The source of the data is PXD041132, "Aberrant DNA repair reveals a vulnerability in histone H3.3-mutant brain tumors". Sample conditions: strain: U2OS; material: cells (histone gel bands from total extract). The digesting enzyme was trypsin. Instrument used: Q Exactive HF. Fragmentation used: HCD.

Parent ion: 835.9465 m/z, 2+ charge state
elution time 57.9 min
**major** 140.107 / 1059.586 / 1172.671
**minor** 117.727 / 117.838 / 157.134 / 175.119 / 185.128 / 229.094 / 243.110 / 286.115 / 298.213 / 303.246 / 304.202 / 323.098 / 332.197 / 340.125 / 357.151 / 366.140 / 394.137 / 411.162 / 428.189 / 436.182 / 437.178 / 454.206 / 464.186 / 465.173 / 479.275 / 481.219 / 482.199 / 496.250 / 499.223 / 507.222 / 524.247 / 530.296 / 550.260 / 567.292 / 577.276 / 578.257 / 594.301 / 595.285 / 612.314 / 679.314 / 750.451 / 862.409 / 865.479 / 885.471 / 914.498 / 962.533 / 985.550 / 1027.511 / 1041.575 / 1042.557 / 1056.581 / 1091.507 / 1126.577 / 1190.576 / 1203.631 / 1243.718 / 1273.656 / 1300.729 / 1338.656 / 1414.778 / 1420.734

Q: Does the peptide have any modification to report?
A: No, there is none to report.

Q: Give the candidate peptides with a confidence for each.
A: AANNGALPPDLSYIVR
Conf.: 0.99
Lower-ranked matches: none found

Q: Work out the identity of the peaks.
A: 175.119 = y1 | 750.451 = y6 | 865.479 = y7 | 962.533 = y8 | 1059.586 = y9 | 530.296 = y9(2+) | 1172.671 = y10 | 1243.718 = y11 | 1300.729 = y12 | 1414.778 = y13 | 428.189 = b5 | 499.223 = b6 | 612.314 = b7 | 1041.575 = y9-H2O | 1042.557 = y9-NH3 | 411.162 = b5-NH3 | 481.219 = b6-H2O | 482.199 = b6-NH3 | 594.301 = b7-H2O | 595.285 = b7-NH3 | 157.134 = AL-CO internal | 185.128 = AL internal | 229.094 = NN internal | 243.110 = NGA internal | 286.115 = NNG internal | 357.151 = ANNG internal

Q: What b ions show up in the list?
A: b5, b6 and b7.